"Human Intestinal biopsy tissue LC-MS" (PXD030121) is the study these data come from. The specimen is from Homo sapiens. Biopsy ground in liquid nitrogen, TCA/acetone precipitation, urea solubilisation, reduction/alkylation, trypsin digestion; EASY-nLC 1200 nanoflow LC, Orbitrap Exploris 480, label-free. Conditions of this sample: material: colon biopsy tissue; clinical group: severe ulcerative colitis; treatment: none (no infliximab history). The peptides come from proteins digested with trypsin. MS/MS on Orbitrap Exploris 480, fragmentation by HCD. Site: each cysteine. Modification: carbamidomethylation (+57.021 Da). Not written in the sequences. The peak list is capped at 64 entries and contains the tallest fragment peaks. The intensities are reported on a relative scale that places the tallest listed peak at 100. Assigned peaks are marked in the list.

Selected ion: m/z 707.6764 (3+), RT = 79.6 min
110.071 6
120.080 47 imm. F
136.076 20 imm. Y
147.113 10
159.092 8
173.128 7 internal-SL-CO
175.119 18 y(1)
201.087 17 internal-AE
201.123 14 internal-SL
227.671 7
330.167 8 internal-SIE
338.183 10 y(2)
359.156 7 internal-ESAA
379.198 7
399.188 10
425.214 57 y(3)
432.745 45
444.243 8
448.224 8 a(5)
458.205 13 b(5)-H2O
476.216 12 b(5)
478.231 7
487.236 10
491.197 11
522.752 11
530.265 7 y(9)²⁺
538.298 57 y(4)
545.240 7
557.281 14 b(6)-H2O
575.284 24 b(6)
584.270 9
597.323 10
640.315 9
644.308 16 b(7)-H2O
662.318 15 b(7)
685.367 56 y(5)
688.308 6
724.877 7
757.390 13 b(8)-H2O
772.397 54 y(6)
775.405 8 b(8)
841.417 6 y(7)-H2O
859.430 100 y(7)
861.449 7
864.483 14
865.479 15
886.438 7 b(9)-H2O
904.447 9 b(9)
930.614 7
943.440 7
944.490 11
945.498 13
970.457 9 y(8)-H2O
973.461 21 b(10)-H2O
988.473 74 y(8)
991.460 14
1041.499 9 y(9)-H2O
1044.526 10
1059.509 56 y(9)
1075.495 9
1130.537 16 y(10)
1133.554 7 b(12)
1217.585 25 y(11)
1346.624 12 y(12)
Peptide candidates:
* MGSSLVSIESAAESSFLSYR, almost certain
PTMs: none
Mass error: -1.0 ppm
Intensity explained: 74%
Backbone bonds with an ion: 15 of 19
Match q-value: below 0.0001
Residues the ladder does not order: M1-L5